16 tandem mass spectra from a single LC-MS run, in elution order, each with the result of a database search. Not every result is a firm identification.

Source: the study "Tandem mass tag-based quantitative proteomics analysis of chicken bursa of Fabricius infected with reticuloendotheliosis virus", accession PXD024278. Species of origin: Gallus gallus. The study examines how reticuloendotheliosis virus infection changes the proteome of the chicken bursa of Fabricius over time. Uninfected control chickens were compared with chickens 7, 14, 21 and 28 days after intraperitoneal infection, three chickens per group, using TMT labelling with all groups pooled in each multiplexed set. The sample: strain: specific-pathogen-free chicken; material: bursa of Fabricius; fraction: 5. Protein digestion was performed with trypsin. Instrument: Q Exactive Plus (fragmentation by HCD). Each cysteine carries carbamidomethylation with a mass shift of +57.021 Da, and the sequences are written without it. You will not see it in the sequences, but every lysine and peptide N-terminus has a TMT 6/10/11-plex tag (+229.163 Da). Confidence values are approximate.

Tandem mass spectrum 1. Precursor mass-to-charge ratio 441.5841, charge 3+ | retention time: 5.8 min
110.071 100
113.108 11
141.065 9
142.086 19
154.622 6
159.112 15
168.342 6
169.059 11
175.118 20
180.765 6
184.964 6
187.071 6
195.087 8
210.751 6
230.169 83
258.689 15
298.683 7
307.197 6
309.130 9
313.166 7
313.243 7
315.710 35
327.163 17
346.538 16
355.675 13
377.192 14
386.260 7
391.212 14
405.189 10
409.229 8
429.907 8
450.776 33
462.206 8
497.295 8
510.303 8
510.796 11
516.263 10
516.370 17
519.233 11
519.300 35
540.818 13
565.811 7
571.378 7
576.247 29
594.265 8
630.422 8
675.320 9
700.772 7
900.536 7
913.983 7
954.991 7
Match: no confident match

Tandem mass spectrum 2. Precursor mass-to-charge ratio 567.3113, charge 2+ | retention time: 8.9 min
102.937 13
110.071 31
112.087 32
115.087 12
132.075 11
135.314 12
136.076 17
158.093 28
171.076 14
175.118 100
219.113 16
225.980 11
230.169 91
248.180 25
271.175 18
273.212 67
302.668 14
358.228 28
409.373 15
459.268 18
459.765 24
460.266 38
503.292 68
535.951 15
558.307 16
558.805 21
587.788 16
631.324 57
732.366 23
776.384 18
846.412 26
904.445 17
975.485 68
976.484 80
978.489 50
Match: QSADTNLR (0.70); else something else (0.30)
Peaks accounted for: 112.09 -> immonium R-NH3; 158.09 -> y1-NH3; 175.12 -> y1; 230.17 -> tag ion; 271.18 -> y2-NH3; 358.23 -> b1; 503.29 -> y4; 558.31 -> p-H2O 2+; 558.81 -> p-H2O 2+ isotope; 631.32 -> b4; 732.37 -> b5; 776.38 -> y7; 846.41 -> b6

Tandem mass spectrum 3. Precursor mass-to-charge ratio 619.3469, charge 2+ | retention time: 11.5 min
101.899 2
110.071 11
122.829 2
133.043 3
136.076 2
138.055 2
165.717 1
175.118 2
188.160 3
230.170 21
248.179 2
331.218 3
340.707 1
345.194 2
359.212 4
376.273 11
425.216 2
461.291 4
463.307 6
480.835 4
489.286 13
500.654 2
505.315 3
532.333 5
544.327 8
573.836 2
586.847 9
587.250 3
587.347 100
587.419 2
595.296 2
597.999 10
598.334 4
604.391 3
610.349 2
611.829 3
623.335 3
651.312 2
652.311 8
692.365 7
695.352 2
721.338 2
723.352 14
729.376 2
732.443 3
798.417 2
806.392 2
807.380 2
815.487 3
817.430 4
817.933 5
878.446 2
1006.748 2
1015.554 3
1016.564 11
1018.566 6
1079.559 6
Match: EM(ox)GAVEK (0.70); else something else (0.30)
Peaks accounted for: 230.17 -> tag ion; 331.22 -> a1; 359.21 -> b1; 376.27 -> y1; 505.32 -> y2; 587.35 -> p-CH4SO 2+; 604.39 -> y3; 610.35 -> p-H2O 2+; 732.44 -> y5; 798.42 -> b6-CH4SO

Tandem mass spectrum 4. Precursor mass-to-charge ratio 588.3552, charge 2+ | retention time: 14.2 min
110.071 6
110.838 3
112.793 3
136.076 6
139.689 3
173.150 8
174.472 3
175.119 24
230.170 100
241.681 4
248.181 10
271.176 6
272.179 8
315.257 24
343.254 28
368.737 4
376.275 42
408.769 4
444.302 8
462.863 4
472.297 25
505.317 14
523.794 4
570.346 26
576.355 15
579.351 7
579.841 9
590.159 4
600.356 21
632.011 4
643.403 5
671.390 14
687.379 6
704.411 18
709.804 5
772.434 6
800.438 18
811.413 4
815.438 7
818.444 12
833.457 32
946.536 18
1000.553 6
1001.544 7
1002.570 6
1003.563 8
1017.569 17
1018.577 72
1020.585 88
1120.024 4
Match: LEAGAEK (0.20); else LAEGAEK (0.10); else something else (0.70)
The peaks leave doubt about the order of one residue pair.
Peaks accounted for for the first candidate: 230.17 -> tag ion; 315.26 -> a1; 343.25 -> b1; 376.28 -> y1; 444.30 -> a2; 472.30 -> b2; 505.32 -> y2; 576.36 -> y3; 579.35 -> p-H2O 2+; 579.84 -> p-NH3 2+; 600.36 -> b4; 671.39 -> b5; 704.41 -> y5; 772.43 -> a6; 800.44 -> b6; 815.44 -> y6-H2O; 833.46 -> y6

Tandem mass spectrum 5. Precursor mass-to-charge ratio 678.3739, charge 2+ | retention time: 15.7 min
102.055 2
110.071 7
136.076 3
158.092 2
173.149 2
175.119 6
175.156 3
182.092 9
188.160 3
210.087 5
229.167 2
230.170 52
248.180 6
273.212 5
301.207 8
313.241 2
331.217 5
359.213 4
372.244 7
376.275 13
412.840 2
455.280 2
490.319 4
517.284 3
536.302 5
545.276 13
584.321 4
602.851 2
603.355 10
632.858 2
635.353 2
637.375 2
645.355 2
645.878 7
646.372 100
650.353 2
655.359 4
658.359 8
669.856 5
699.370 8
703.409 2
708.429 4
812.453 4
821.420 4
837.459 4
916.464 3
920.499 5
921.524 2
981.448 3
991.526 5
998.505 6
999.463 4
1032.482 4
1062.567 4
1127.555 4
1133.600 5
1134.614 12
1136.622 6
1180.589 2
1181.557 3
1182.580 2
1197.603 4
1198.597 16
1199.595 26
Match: AAM(ox)EAFNK (0.90)
Share of listed intensity explained: 47%; Source protein: Signal recognition particle subunit SRP68 (SRP68, Q5ZJ33)
Peaks accounted for: 102.06 -> immonium E; 230.17 -> tag ion; 273.21 -> a1; 301.21 -> b1; 372.24 -> b2; 376.28 -> y1; 455.28 -> b3-CH4SO; 490.32 -> y2; 584.32 -> b4-CH4SO; 646.37 -> p-CH4SO 2+; 655.36 -> b5-CH4SO; 669.86 -> p-NH3 2+; 708.43 -> y4; 837.46 -> y5; 920.50 -> y6-CH4SO

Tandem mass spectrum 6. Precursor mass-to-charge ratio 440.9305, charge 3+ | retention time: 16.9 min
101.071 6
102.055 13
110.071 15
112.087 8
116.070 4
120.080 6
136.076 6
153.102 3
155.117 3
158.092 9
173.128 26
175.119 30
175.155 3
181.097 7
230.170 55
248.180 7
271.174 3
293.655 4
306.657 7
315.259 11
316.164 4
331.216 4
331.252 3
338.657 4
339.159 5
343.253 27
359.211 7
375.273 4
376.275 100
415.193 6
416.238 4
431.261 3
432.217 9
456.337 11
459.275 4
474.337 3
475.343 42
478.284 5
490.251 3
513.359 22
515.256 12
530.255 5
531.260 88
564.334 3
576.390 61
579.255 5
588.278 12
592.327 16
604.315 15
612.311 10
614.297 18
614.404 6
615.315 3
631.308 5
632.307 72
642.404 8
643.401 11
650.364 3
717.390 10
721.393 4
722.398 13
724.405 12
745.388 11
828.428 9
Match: EGDTITVK (0.99)
Share of listed intensity explained: 55%; Source protein: Fatty acid binding protein 5 (FABP5, A0A1D5PPQ2)
Peaks accounted for: 102.06 -> immonium E; 230.17 -> tag ion; 331.22 -> a1; 359.21 -> b1; 376.28 -> y1; 475.34 -> y2; 531.26 -> b3; 576.39 -> y3; 604.32 -> a4; 614.30 -> b4-H2O; 632.31 -> b4; 745.39 -> b5; 828.43 -> b6-H2O

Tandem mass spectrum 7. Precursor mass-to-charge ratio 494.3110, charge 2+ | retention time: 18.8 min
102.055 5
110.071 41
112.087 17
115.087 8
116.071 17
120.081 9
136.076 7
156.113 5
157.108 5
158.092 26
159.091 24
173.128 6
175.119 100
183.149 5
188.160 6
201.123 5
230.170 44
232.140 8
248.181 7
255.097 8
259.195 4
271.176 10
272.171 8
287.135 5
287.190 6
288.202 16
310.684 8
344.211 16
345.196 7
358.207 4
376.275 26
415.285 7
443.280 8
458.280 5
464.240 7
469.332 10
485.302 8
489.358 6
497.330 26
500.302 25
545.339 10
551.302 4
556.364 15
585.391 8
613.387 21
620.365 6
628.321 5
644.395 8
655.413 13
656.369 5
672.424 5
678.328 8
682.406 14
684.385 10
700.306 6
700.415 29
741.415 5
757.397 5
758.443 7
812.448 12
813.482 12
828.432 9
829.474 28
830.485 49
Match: NVGLSLR (0.85); else something else (0.15)
Share of listed intensity explained: 44%; Source protein: Protein-tyrosine kinase 2-beta (PTK2B, A0A8V0XZ82)
Peaks accounted for: 112.09 -> immonium R-NH3; 157.11 -> y1-H2O; 158.09 -> y1-NH3; 175.12 -> y1; 230.17 -> tag ion; 271.18 -> y2-NH3; 288.20 -> y2; 344.21 -> b1; 358.21 -> y3-NH3; 415.29 -> a2; 443.28 -> b2; 485.30 -> p-H2O 2+; 500.30 -> b3; 545.34 -> y5; 585.39 -> a4; 613.39 -> b4; 672.42 -> a5; 682.41 -> b5-H2O; 700.42 -> b5

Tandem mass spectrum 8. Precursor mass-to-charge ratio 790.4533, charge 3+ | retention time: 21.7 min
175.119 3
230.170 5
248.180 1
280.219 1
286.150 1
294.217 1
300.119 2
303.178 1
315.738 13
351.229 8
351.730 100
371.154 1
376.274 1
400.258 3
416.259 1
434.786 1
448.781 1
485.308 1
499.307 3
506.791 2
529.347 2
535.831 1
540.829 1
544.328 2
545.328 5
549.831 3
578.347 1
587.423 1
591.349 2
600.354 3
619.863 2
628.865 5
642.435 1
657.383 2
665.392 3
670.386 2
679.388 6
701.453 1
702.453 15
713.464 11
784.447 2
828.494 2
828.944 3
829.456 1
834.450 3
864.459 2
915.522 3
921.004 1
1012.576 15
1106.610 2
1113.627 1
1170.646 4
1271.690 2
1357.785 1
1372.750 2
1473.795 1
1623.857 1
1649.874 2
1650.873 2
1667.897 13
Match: KDLQHPNEFIRGSTLR (0.40); else something else (0.60)
Peaks accounted for: 175.12 -> y1; 230.17 -> tag ion; 294.22 -> b1 2+; 351.73 -> b2 2+; 540.83 -> b5 2+; 587.42 -> b1; 702.45 -> b2; 834.45 -> y14 2+; 1271.69 -> y11-H2O; 1649.87 -> y14-H2O; 1650.87 -> y14-NH3; 1667.90 -> y14

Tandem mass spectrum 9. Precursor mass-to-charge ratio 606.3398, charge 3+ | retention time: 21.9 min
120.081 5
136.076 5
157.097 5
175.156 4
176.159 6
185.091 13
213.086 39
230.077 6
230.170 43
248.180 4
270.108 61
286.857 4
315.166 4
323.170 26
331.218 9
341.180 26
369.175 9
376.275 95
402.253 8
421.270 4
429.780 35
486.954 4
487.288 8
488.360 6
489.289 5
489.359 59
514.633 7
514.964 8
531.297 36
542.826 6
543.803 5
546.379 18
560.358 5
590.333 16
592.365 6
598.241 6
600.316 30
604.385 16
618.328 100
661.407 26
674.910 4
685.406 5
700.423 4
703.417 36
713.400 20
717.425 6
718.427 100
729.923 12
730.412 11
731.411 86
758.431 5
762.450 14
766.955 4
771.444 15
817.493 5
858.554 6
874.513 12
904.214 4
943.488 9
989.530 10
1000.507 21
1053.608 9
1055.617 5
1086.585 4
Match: TAESIPDGVGGDIK (0.99)
Share of listed intensity explained: 74%; Source protein: non-specific serine/threonine protein kinase (SLK, E1BQV7)
Peaks accounted for: 157.10 -> int GV; 185.09 -> int PD-CO; 213.09 -> int PD; 230.08 -> int GGD; 230.17 -> tag ion; 270.11 -> int PDG; 331.22 -> b1; 369.18 -> int PDGV; 376.28 -> y1; 402.25 -> b2; 489.36 -> y2; 531.30 -> b3; 543.80 -> y9 2+; 590.33 -> a4; 600.32 -> b4-H2O; 604.39 -> y3; 618.33 -> b4; 661.41 -> y4; 700.42 -> y5-H2O; 703.42 -> a5; 713.40 -> b5-H2O; 718.43 -> y5; 731.41 -> b5; 817.49 -> y6; 874.51 -> y7; 943.49 -> b7; 1000.51 -> b8; 1086.59 -> y9

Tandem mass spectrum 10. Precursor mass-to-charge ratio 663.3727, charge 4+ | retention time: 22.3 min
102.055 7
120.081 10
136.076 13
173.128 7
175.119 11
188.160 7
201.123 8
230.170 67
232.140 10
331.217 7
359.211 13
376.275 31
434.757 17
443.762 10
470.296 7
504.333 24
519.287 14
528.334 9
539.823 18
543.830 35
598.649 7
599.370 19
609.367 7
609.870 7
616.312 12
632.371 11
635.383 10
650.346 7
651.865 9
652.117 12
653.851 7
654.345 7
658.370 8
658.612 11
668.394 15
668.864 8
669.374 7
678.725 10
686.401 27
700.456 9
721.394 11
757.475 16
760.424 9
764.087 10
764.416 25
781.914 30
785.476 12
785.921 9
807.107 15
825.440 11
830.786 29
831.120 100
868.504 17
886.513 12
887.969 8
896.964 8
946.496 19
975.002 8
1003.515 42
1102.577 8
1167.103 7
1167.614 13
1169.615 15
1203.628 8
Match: unknown

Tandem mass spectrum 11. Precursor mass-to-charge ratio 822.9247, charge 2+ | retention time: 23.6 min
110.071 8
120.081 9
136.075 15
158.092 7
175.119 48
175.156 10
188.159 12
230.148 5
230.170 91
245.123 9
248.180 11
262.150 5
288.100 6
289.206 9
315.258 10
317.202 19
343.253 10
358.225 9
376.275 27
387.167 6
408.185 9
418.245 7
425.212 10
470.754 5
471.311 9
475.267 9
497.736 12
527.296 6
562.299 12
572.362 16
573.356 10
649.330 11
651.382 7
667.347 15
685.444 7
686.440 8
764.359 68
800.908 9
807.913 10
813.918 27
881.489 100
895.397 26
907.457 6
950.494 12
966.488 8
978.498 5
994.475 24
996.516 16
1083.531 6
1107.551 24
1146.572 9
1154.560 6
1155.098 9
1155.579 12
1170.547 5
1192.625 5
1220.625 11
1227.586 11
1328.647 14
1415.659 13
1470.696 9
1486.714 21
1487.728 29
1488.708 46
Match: no reliable match

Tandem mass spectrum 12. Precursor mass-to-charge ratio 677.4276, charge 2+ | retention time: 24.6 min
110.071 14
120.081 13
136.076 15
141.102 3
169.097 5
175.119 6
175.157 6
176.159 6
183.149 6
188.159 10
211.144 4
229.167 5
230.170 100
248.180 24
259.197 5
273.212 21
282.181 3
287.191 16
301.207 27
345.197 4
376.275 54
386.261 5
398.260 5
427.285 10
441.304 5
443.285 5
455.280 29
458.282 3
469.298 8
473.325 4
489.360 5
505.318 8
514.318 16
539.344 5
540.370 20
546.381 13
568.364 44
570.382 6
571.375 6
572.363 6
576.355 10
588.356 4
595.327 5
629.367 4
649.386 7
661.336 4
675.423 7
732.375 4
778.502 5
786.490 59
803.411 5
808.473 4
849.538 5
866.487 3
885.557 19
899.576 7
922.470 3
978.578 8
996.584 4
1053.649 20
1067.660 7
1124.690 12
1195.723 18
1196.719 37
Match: GPALPLAEK (0.75); else something else (0.25)
Peaks accounted for: 230.17 -> tag ion; 259.20 -> a1; 282.18 -> int PAL; 287.19 -> b1; 376.28 -> y1; 427.29 -> a3; 455.28 -> b3; 505.32 -> y2; 540.37 -> a4; 568.36 -> b4; 576.36 -> y3; 778.50 -> b6; 786.49 -> y5; 849.54 -> b7; 899.58 -> y6; 978.58 -> b8; 1067.66 -> y8

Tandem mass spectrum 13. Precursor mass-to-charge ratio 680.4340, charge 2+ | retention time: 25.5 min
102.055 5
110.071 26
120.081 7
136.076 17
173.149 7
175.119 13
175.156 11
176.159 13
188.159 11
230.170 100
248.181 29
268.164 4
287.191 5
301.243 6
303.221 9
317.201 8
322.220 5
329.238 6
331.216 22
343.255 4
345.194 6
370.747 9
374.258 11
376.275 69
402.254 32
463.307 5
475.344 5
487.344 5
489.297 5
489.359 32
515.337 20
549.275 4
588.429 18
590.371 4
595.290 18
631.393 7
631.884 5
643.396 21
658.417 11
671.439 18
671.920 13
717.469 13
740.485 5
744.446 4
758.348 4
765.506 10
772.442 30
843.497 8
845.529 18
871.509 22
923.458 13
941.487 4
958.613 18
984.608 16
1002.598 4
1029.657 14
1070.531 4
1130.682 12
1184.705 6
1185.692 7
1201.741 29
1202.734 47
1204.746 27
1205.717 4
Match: GSLGVEVLK (0.75); else something else (0.25)
Peaks accounted for: 102.06 -> immonium E; 230.17 -> tag ion; 287.19 -> b1; 376.28 -> y1; 489.36 -> y2; 588.43 -> y3; 643.40 -> b5; 671.92 -> p-NH3 2+; 717.47 -> y4; 744.45 -> a6; 772.44 -> b6; 871.51 -> b7

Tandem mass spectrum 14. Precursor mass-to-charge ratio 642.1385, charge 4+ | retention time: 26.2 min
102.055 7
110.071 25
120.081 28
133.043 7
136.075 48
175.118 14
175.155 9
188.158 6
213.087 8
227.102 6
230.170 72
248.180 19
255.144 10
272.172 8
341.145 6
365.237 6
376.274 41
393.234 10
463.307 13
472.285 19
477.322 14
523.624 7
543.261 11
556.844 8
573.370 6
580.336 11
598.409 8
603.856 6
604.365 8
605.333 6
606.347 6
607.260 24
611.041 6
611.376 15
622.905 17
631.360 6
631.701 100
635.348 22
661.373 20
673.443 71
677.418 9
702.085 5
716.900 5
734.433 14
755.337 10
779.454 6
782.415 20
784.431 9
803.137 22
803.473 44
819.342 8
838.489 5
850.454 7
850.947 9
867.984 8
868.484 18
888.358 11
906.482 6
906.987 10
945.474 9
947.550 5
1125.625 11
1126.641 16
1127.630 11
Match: YLLDKDDVKDPLSK (0.95)
Share of listed intensity explained: 43%; Source protein: Nuclear receptor coactivator (NCOA3, A0A8V0ZYK0)
Peaks accounted for: 136.08 -> immonium Y; 230.17 -> tag ion; 365.24 -> a1; 376.27 -> y1; 393.23 -> b1; 463.31 -> y2; 573.37 -> y6 2+; 603.86 -> b6 2+; 611.38 -> y10 3+; 622.91 -> y7 2+; 631.70 -> b10 3+; 661.37 -> b7 2+; 673.44 -> y4; 734.43 -> b4

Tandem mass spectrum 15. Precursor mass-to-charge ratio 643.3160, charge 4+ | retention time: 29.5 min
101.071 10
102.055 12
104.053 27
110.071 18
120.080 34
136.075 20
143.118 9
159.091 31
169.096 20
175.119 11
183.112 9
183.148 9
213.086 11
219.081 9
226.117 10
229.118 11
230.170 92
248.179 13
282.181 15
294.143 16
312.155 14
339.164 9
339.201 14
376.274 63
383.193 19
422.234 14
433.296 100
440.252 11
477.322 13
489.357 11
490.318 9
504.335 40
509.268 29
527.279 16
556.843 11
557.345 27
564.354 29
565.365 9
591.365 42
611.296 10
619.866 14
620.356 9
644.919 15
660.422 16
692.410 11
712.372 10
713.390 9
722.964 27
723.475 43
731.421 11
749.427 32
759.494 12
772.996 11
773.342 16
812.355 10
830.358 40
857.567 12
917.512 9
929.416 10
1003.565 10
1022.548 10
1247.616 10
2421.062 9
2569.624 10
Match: unknown

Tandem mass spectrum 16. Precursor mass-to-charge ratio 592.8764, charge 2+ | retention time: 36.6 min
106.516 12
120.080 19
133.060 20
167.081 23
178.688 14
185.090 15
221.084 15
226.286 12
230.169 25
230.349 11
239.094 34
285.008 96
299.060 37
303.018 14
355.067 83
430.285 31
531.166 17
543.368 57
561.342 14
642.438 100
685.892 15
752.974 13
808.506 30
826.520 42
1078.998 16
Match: LSLVPSLLN (0.85); else something else (0.15)
Share of listed intensity explained: 40%; Source protein: Coiled-coil serine rich protein 1 (CCSER1, A0A1D5PLD1)
Peaks accounted for: 133.06 -> y1; 230.17 -> tag ion; 430.29 -> b2; 543.37 -> b3; 642.44 -> b4; 808.51 -> b6-H2O; 826.52 -> b6